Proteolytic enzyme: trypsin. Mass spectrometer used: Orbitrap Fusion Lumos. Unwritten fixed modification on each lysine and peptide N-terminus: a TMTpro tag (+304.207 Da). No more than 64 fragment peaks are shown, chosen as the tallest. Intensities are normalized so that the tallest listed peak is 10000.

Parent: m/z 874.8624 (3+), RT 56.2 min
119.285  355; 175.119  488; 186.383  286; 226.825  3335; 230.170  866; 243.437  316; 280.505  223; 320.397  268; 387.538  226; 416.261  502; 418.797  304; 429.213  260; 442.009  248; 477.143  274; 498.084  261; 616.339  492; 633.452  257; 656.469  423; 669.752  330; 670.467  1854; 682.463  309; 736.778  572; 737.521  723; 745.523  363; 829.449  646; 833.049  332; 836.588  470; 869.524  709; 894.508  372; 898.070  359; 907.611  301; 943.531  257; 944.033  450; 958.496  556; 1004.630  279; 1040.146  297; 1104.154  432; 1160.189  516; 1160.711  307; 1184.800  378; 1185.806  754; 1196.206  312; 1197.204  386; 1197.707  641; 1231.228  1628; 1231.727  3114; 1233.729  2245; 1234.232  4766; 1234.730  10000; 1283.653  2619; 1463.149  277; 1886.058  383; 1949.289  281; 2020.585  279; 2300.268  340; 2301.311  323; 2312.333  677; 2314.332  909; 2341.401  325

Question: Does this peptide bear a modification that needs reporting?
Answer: The answer is no.

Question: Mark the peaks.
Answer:
| m/z | ion |
|---|---|
| 175.119 | y1 +R |
| 416.261 | y3 +IQ |
| 616.339 | y5 +AE |
| 829.449 | y7 +VN |
| 958.496 | y8 +E |
| 1283.653 | y11 +PVE |
| 1886.058 | y14 +VAK |
| 943.531 | y14++ |
| 737.521 | b1 +K |
| 836.588 | b2 +V |
| 418.797 | b2++ |
| 907.611 | b3 +A |
| 670.467 | b4++ +K |
| 833.049 | b7++ +PVE |
| 1104.154 | b12++ |
| 1160.711 | b13++ +I |
| 944.033 | y14++ iso1 |

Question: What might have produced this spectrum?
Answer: KVAKPVEEVNAEIQR
Confidence in the match: almost certain, 99%